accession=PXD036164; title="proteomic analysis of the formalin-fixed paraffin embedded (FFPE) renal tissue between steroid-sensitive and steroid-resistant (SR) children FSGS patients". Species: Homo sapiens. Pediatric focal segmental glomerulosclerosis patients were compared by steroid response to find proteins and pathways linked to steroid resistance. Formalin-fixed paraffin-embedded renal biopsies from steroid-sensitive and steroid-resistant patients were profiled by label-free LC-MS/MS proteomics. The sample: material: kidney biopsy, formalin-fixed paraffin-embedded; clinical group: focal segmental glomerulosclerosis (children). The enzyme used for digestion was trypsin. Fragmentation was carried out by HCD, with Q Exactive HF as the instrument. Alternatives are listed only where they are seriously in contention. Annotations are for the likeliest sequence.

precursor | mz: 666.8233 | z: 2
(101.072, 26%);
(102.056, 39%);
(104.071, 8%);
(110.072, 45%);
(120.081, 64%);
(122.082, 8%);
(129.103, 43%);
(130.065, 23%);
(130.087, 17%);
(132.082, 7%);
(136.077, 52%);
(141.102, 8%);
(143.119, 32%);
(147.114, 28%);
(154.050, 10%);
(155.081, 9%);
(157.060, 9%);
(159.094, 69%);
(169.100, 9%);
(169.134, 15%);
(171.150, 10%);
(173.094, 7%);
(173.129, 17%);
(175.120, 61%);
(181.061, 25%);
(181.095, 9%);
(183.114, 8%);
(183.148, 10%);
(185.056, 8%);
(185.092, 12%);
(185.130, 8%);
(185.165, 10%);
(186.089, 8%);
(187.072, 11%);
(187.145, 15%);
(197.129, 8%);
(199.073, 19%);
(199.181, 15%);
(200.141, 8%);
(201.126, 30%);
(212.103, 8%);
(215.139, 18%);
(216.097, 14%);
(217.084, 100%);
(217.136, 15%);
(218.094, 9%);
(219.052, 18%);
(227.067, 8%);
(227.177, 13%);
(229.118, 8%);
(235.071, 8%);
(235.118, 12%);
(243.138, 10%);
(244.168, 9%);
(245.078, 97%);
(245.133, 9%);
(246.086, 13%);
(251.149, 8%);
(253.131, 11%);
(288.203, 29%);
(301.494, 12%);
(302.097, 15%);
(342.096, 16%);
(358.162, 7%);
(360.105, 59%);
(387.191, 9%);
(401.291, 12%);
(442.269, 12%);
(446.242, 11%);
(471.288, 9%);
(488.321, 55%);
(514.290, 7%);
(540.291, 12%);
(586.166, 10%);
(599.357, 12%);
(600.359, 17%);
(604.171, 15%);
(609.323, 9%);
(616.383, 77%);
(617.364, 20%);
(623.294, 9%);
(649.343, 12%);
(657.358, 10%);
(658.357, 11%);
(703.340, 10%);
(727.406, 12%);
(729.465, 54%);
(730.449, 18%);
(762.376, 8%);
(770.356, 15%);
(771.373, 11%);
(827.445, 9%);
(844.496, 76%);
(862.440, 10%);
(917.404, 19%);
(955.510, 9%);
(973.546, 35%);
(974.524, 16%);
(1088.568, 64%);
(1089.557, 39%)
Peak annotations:
* 175.120 = y1 +R
* 288.203 = y2 +L
* 401.291 = y3 +I
* 488.321 = y4 +S
* 616.383 = y5 +Q
* 729.465 = y6 +I
* 844.496 = y7 +D
* 973.546 = y8 +E
* 1088.568 = y9 +D
* 245.078 = b2 +DE
* 360.105 = b3 +D
* 604.171 = b5 +ED
* 471.288 = y4-NH3
* 599.357 = y5-NH3
* 955.510 = y8-H2O
* 227.067 = b2-H2O
* 342.096 = b3-H2O
* 586.166 = b5-H2O
* 217.084 = a2
* 358.162 = int. EDI
* 442.269 = int. IQSI
* 101.072 = Q immonium
* 102.056 = E immonium
Peptide call: DEDEDIQSILR [0.99]
Modifications: none | Molecular formula: C54H89N15O24 | Monoisotopic mass: 1331.6205 Da | Matched intensity: 42% | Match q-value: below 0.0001 | From protein: Ladinin-1 (LAD1, O00515) | Position in protein: 80-90